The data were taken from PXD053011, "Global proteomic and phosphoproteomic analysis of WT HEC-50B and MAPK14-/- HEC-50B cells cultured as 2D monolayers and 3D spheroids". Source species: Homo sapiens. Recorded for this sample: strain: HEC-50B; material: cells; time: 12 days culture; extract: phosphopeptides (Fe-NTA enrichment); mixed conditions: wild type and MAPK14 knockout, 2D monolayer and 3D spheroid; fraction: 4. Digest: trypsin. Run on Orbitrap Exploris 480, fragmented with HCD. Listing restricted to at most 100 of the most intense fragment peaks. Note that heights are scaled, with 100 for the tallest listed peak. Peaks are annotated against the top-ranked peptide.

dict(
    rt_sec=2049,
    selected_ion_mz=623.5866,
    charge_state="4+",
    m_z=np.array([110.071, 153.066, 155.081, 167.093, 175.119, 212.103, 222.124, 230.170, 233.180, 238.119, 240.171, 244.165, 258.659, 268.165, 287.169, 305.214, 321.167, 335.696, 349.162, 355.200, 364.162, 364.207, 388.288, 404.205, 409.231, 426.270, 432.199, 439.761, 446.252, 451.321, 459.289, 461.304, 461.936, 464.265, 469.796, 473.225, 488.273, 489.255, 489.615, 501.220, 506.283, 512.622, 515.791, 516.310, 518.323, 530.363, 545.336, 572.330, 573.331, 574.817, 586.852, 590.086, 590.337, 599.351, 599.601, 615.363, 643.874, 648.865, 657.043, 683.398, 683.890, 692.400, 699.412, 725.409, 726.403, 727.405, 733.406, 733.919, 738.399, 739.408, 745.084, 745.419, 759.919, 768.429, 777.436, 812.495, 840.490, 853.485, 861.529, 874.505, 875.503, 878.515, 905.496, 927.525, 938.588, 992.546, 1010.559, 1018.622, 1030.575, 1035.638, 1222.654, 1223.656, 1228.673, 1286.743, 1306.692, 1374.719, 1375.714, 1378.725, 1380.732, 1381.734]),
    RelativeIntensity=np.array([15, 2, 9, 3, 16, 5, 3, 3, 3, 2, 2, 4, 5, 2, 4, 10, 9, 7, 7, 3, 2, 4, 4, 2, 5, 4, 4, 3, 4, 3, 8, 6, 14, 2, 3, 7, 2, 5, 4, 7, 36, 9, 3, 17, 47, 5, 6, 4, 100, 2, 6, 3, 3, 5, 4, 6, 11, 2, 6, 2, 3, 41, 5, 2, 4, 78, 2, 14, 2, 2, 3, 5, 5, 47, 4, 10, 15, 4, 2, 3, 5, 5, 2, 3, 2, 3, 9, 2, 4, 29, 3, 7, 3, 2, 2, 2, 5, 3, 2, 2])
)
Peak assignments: imm(H) (110.071) | internal GP (155.081) | y(1) (175.119) | internal GGP (212.103) | internal PGL (268.165) | intact tag (305.214) | internal PGGH (349.162) | internal PGLS (355.200) | y(3) (409.231) | b(2) (459.289) | y(10)^3+ (461.936) | y(5)^2+ (469.796) | y(4)-H2O (488.273) | y(4)-NH3 (489.255) | y(4) (506.283) | b(3) (516.310) | y(6)^2+ (518.323) | internal PK[TMTpro] (530.363) | a(4) (545.336) | b(4) (573.331) | y(7)^2+ (586.852) | y(8)^2+ (615.363) | y(9)^2+ (643.874) | y(10)-NH3^2+ (683.890) | y(10)^2+ (692.400) | a(6) (699.412) | b(6) (727.405) | y(11)-H3PO4^2+ (733.919) | y(12)-H3PO4^2+ (777.436) | a(7) (812.495) | b(7) (840.490) | internal PK[TMTpro]PPH (861.529) | internal PGGHPK[TMTpro] (878.515) | b(8) (927.525) | y(5) (938.588) | b(9)-H3PO4 (1010.559) | y(6) (1035.638) | y(9) (1286.743)
Candidate: [TMTpro]-PGGGPGLST[Phospho]PGGHPK[TMTpro]PPHR - 0.99
Chemical formula: C95[13C]14H174N29[15N]4O31P
Calculated mass: 2490.3142 Da
Mass error: +1.2 ppm
Share of listed intensity explained: 67%
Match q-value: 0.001
Neutral mass: 2490.317 Da
Order taken from the database: P1-G2, P5-G6, P17-H18